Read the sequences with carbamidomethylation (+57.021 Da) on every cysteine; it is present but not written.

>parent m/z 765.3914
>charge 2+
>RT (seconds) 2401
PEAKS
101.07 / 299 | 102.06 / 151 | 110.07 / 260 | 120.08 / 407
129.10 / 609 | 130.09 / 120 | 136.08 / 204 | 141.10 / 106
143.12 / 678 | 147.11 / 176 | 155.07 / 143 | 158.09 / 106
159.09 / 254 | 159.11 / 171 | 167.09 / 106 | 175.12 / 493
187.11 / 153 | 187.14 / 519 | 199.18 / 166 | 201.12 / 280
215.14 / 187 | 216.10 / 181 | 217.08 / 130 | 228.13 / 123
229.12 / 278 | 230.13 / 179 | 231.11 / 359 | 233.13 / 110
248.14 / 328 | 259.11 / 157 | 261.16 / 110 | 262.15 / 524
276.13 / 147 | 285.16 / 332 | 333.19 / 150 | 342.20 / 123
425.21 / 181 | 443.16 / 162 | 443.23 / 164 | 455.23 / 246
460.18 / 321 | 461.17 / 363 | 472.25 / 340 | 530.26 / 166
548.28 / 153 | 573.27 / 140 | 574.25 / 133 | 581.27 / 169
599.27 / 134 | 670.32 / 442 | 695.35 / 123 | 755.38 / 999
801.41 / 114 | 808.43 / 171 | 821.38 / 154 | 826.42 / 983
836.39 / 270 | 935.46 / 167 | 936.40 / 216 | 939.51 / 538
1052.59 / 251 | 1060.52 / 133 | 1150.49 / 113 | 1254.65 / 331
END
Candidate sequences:
#1 QFSDLIAPWPAER (secure, 99%)
Modifications: none
Chemical formula: C71H104N18O20
Theoretical neutral mass: 1528.7674 Da
Intensity explained: 46%
Bonds covered: 7 of 12
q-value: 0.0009
Neutral mass: 1528.768 Da
Order taken from the database: Q1-F2, S3-D4, P8-W9, P10-E12
Interpreted peaks: y1+ +R = 175.12, y4+ +PAE = 472.25, y6+ +PW = 755.38, y7+ +A = 826.42, y8+ +I = 939.51, y9+ +L = 1052.59, y11+ +SD = 1254.65, b2+ +QF = 276.13, y1-NH3+ = 158.09, y4-NH3+ = 455.23, b2-NH3+ = 259.11, b4-H2O+ = 460.18, b4-NH3+ = 461.17, b5-H2O+ = 573.27, b5-NH3+ = 574.25, a1+ = 101.07, a2+ = 248.14, internal DL-CO = 201.12, internal DL = 229.12, internal DLI = 342.20, immonium E = 102.06, immonium F = 120.08, immonium W = 159.09

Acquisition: The sample is from Methylomonas sp. Cell lysate proteins (100 µg) in TEAB reduced with DTT, alkylated with IAA, trypsin-digested, desalted on Oasis HLB; nanoLC on PepMap C18 50 cm, 130 min gradient; Q Exactive Plus positive mode, data-dependent top 12. Conditions of this sample: strain: DH-1; material: cells; medium: nitrate mineral salts medium with 20% methane. Cleavage enzyme: trypsin. Which instrument and fragmentation? Q Exactive Plus and HCD.